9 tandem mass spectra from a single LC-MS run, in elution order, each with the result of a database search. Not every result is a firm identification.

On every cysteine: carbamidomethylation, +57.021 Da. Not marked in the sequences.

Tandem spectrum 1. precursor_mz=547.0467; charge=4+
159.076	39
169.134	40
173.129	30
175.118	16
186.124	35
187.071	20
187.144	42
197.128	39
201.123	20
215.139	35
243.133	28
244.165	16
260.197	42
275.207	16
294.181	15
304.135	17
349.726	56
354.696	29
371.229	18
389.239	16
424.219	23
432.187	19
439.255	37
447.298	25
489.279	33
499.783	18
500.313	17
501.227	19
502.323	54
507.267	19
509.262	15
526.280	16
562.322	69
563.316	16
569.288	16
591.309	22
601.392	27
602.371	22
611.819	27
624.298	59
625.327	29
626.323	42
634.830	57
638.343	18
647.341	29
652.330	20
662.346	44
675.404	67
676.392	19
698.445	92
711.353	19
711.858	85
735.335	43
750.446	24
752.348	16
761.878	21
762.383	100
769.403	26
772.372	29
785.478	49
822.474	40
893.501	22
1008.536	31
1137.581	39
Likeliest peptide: no reliable match

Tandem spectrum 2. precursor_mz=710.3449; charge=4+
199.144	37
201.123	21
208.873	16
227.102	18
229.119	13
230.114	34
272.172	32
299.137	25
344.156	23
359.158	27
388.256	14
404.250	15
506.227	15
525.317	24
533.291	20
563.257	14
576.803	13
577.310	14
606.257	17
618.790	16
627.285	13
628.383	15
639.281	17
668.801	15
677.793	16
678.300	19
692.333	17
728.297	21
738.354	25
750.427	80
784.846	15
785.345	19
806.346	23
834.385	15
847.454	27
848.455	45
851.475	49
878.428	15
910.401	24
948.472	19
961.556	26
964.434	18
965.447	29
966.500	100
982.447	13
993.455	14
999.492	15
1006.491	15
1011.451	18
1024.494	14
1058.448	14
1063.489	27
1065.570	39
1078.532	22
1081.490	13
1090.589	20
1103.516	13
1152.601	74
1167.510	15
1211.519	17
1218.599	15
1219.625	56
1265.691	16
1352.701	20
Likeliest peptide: TGANPGFHEAVGDTMSLSVDTPQHLQK isolated at M+1 (0.99)
Annotation:
y3: 388.256
y4: 525.317
y6: 750.427
y7: 851.475
y8: 966.500
y9: 1065.570
y9²⁺: 533.291
y10: 1152.601
y10²⁺: 576.803
y11: 1265.691
y12: 1352.701
b3: 230.114
b4: 344.156
b10: 982.447
b11: 1081.490
b13²⁺: 627.285
b14²⁺: 677.793
y8-H2O: 948.472
b10-H2O: 964.434
b11-H2O: 1063.489
b14-H2O²⁺: 668.801
b17-H2O²⁺: 834.385
int(SL): 201.123
b14²⁺ isotope: 678.300

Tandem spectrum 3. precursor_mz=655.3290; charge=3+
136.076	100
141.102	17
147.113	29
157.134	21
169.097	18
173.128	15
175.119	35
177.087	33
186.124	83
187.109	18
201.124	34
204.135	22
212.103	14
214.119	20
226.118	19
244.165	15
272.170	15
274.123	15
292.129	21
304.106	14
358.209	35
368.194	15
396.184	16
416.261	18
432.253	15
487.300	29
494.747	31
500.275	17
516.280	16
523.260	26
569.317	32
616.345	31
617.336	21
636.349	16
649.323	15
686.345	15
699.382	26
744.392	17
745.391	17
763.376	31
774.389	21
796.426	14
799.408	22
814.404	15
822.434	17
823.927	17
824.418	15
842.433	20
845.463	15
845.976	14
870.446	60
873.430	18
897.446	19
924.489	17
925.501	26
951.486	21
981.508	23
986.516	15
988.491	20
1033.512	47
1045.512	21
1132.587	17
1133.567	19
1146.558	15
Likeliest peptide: unidentified

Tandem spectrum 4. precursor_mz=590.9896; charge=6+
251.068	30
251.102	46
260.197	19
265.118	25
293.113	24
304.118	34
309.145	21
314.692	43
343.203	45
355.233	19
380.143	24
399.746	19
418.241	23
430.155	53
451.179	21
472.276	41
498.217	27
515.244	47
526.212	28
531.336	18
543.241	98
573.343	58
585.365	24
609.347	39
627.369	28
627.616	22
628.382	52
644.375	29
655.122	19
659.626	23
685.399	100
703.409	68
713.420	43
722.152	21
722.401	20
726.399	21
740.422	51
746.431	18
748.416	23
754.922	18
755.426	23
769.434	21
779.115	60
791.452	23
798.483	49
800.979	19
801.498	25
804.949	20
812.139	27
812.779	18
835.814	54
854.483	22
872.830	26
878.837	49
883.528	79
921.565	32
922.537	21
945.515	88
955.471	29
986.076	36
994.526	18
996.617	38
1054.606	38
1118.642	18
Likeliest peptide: AEDNILSYEAVVQHELQHTRPVIVLGPLKDR isolated at M+1 (0.98)
Annotation:
y3: 418.241
y5: 628.382
y5²⁺: 314.692
y6: 685.399
y6²⁺: 343.203
y7: 798.483
y7²⁺: 399.746
y14²⁺: 800.979
y16²⁺: 921.565
y17²⁺: 986.076
y18²⁺: 1054.606
y18³⁺: 703.409
y19²⁺: 1118.642
y20³⁺: 779.115
y21³⁺: 812.139
y22³⁺: 835.814
y23³⁺: 878.837
b4: 430.155
b5: 543.241
b5-NH3: 526.212
a5: 515.244
int(SY): 251.102
int(YE-CO): 265.118
int(YE): 293.113
int(SYE): 380.143
int(SYEA): 451.179

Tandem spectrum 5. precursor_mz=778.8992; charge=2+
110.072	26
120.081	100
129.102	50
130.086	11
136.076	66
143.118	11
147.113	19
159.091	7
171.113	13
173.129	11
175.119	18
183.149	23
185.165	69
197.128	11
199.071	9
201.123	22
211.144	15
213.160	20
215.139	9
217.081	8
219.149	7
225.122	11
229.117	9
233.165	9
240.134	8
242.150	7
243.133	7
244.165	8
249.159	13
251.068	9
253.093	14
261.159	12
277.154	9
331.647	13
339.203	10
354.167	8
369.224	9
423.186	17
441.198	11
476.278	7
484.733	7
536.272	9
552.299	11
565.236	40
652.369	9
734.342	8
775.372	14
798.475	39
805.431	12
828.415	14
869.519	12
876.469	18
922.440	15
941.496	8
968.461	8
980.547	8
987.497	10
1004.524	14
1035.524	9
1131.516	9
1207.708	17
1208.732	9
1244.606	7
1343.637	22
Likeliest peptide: VIGTDELFEYIEK isolated at M+1 (0.80); something else (0.20)
Annotation:
y1: 147.113
y4: 552.299
y6: 828.415
y7: 941.496
y11: 1343.637
b2: 213.160
y1-H2O: 129.102
y1-NH3: 130.086
a2: 185.165
immonium F: 120.081
immonium Y: 136.076

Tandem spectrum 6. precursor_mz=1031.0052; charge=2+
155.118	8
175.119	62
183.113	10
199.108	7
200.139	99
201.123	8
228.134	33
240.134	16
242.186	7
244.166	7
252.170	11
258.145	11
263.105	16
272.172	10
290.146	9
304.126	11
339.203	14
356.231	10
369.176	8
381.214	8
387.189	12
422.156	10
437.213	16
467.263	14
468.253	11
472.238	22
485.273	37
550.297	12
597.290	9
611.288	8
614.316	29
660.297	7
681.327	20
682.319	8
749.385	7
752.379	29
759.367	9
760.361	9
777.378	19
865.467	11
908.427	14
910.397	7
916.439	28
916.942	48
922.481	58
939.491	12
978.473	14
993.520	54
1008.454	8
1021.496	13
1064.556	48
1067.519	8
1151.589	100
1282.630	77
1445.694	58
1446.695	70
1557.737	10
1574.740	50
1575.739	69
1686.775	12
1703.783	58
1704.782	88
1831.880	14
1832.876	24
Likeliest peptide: NIKEEYMSAAGLAMLFDR isolated at M+2 (0.99)
Annotation:
y1: 175.119
y2: 290.146
y3: 437.213
y4: 550.297
y6: 752.379
y7: 865.467
y8: 922.481
y9: 993.520
y10: 1064.556
y11: 1151.589
y12: 1282.630
y13: 1445.694
y14: 1574.740
y15: 1703.783
y16: 1831.880
y16²⁺: 916.439
b2: 228.134
b3: 356.231
b4: 485.273
b5: 614.316
b6: 777.378
b7: 908.427
b3-NH3: 339.203
b4-H2O: 467.263
b5-NH3: 597.290
b6-H2O: 759.367
b6-NH3: 760.361
a2: 200.139
a6: 749.385
prec-NH3²⁺: 1021.496
int(KE-H2O): 240.134
int(IK): 242.186
int(KE): 258.145
int(FD): 263.105
int(KEE-H2O): 369.176
int(KEE): 387.189
int(EEY): 422.156
y16²⁺ isotope: 916.942
y13 isotope: 1446.695
y14 isotope: 1575.739
y15 isotope: 1704.782
y16 isotope: 1832.876

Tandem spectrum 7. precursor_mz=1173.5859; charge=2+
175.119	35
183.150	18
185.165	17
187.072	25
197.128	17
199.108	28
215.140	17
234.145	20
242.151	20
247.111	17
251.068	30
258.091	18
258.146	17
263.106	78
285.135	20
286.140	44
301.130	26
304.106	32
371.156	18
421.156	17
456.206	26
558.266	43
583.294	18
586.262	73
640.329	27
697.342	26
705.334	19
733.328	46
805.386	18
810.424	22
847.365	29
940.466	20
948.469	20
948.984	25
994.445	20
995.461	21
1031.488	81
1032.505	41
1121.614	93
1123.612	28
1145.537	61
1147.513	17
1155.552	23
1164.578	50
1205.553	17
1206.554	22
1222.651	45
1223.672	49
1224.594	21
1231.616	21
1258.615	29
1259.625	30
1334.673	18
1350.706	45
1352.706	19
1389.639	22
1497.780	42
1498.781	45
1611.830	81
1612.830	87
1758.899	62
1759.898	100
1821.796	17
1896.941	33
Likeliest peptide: DAVYHFNFQTPTLLNFFNR isolated at M+2 (0.99)
Annotation:
y1: 175.119
y4: 583.294
y5: 697.342
y6: 810.424
y9: 1121.614
y10: 1222.651
y11: 1350.706
y12: 1497.780
y13: 1611.830
y14: 1758.899
y15²⁺: 948.469
b2: 187.072
b3: 286.140
b5: 586.262
b6: 733.328
b7: 847.365
b8: 994.445
b10-H2O: 1205.553
a3: 258.146
a5: 558.266
a6: 705.334
b10-H2O isotope: 1206.554
y12 isotope: 1498.781
y13 isotope: 1612.830
y14 isotope: 1759.898

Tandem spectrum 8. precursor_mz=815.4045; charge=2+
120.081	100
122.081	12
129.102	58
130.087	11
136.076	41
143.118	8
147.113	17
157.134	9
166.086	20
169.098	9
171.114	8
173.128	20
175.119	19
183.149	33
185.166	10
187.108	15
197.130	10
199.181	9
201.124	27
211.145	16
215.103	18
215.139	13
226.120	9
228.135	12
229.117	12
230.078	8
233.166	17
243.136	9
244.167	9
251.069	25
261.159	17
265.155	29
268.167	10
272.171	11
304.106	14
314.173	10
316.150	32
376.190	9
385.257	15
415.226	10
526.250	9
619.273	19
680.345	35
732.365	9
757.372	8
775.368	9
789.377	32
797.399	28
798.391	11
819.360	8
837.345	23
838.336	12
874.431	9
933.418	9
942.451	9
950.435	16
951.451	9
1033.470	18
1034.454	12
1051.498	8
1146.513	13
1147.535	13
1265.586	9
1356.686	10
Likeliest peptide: IFDTMNDITVDVVF isolated at M+1 (0.99)
Annotation:
y1: 166.086
y2: 265.155
b2: 261.159
b3: 376.190
b7: 837.345
b8: 950.435
b11: 1265.586
b8-NH3: 933.418
b9-H2O: 1033.470
b9-NH3: 1034.454
a2: 233.166
int(VDV): 314.173
int(TVD): 316.150
immonium F: 120.081

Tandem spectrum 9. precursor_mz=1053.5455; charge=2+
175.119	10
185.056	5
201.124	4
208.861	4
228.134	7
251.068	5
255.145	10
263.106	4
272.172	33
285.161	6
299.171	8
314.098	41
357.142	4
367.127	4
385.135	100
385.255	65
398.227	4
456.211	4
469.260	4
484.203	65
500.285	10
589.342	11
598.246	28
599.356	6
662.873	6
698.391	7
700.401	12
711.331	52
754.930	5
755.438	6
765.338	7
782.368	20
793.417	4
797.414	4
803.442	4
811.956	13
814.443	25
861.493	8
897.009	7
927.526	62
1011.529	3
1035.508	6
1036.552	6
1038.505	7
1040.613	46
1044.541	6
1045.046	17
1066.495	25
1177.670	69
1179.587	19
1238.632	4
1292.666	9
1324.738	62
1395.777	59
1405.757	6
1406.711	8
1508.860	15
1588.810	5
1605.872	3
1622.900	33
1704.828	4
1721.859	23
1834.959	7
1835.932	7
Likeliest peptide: S[-18.0106]DEAVNLAFHILNTVDIPR (0.75); SDE[-18.0106]AVNLAFHILNTVDIPR (0.10); SD[-18.0106]EAVNLAFHILNTVDIPR (0.05)
Annotation under the best match:
y1: 175.119
y2: 272.172
y3: 385.255
y4: 500.285
y5: 599.356
y6: 700.401
y7: 814.443
y8: 927.526
y9: 1040.613
y10: 1177.670
y10²⁺: 589.342
y11: 1324.738
y11²⁺: 662.873
y12: 1395.777
y12²⁺: 698.391
y13: 1508.860
y13²⁺: 754.930
y14: 1622.900
y14²⁺: 811.956
y15²⁺: 861.493
y16²⁺: 897.009
b2: 185.056
b3: 314.098
b4: 385.135
b5: 484.203
b6: 598.246
b7: 711.331
b8: 782.368
b10: 1066.495
b11: 1179.587
b12: 1292.666
b13: 1406.711
b16: 1721.859
y2-NH3: 255.145
y7-NH3: 797.414
y14-NH3: 1605.872
y14-NH3²⁺: 803.442
b4-H2O: 367.127
b8-NH3: 765.338
b15-H2O: 1588.810
b16-NH3: 1704.828
a4: 357.142
a5: 456.211
a10: 1038.505
prec-H2O²⁺: 1044.541
prec-NH3²⁺: 1045.046
int(TV): 201.124
int(NL): 228.134
int(NLA): 299.171
int(LAFH): 469.260
y13²⁺ isotope: 755.438

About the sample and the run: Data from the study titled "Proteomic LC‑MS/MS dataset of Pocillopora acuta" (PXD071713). The material is from Pocillopora acuta. Conditions of this sample: material: whole larvae (pool of 10); time: planula larva. The protease used was trypsin. The peptide ions were fragmented by HCD; the mass spectrometer was Q Exactive HF.